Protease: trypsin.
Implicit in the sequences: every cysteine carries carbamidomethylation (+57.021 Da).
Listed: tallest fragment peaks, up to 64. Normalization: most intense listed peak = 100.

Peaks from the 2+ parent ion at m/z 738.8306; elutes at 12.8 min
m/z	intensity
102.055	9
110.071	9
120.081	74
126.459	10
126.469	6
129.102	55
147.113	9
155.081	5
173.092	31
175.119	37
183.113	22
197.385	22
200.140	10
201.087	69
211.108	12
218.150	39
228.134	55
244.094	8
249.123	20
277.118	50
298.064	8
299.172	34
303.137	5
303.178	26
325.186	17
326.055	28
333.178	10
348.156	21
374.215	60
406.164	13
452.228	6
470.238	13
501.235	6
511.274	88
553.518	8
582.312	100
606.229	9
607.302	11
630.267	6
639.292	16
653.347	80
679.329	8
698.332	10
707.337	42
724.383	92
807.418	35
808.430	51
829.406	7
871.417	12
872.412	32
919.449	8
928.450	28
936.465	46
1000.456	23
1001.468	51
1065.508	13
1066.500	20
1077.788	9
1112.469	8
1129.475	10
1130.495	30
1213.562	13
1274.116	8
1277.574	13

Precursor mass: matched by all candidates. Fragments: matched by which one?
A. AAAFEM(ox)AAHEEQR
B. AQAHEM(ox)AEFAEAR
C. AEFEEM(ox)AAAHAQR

Final answer: C, AEFEEM(ox)AAAHAQR.

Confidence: 99%
What each peak is:
m/z 175.12: y1
m/z 303.18: y2
m/z 374.22: y3
m/z 511.27: y4
m/z 582.31: y5
m/z 653.35: y6
m/z 724.38: y7
m/z 871.42: y8
m/z 1000.46: y9
m/z 201.09: b2
m/z 348.16: b3
m/z 807.42: y8-CH4SO
m/z 936.47: y9-CH4SO
m/z 1065.51: y10-CH4SO
m/z 1112.47: y10-NH3
m/z 173.09: a2
m/z 249.12: EF-CO internal
m/z 277.12: EF internal
m/z 406.16: EFE internal
m/z 102.06: imm. E
m/z 110.07: imm. H
m/z 120.08: imm. F